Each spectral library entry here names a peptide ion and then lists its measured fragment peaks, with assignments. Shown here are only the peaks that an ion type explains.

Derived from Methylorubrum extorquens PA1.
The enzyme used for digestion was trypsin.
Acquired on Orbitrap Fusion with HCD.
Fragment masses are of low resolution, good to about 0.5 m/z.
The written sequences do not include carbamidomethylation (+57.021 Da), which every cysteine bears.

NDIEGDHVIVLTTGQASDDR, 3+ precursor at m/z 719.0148
175.1 21 y1+
230.1 27 b2+
290.2 49 y2+
492.2 40 y4+
563.2 34 y5+
748.3 100 y7+
849.4 47 y8+
850.4 22 y8+ isotope
950.5 43 y9+
993.6 50 b9+
994.7 27 b9+ isotope
1063.6 22 y10+
Conf.: 99%

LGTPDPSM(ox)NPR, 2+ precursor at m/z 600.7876
171.1 10 b2+
272.0 19 b3+ or y2+
359.2 39 y6++
465.0 55 y8++
484.3 10 b5+
507.0 38 y9-H2O++
515.8 7 y9++
591.9 26 precursor-H2O++
620.3 6 y5+
717.4 100 y6+
718.2 18 y6+ isotope
832.3 13 y7+
929.6 24 y8+ or b9+
Conf.: 99%

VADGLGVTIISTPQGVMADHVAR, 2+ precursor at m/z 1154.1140
175.2 39 y1+
428.3 47 a5+
456.2 41 b5+
482.2 52 y4+
513.3 36 b6+
584.5 30 a7+
594.4 57 b7-H2O+
597.5 38 y5+
612.5 30 b7+
685.3 26 a8+ or y13++
713.4 37 b8+
781.5 22 y7-H2O+
808.5 21 b9-H2O+
955.6 32 y9+
1065.6 26 y10-H2O+
1180.6 90 y11+
1368.7 97 y13+
1369.8 100 y13+ isotope
1481.9 63 y14+
1482.8 54 y14+ isotope
1594.9 42 y15+
Conf.: 99%

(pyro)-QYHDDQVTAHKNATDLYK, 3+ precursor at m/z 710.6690
136.2 10 imm. Y
147.2 8 y1+
310.2 8 y2+
412.1 9 b3+
423.2 15 y3+
545.5 22 y9++
619.4 64 y16+++
631.6 9 y11++
654.1 26 b11++
704.8 100 precursor-H2O+++
745.1 13 y13++
770.4 14 b6+
787.8 8 b14-H2O++
802.7 28 y14++
824.3 20 y7+
854.7 24 b15++
860.3 30 y15++
869.4 14 b7+
911.0 15 b16++
Conf.: 99%

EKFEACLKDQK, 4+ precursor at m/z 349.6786
120.2 66 imm. F
129.2 100 y1-H2O+
147.2 12 y1+
240.0 27 b2-H2O+
257.1 21 y2-H2O+
258.1 40 b2+
275.1 17 y2+
372.2 5 y3-H2O+
387.2 30 b3-H2O+ or y6-H2O++
390.1 10 y3+
396.3 8 y6++
500.3 8 y4-H2O+
517.3 9 b4-NH3+
518.3 14 y4+
519.3 4 y4+ isotope
631.4 7 y5+
Conf.: 99%